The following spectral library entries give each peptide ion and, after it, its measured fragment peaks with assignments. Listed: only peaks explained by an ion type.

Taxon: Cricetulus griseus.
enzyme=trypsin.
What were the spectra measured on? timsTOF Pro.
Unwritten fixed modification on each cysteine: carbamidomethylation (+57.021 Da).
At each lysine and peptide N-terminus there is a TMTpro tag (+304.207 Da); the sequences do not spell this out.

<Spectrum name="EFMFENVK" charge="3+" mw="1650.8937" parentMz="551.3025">
<mz_array>120.082 305.212 406.265 434.258 451.318 581.324 664.437 684.373 712.362 793.476</mz_array>
<intensity_array>999 48 36 195 232 360 19 170 313 22</intensity_array>
<assignment>"Imm-F" "cleaved tag" "a1" "b1" "y1" "b2" "y3" "a3" "b3" "y4"</assignment>
</Spectrum>
How sure: firm, 98%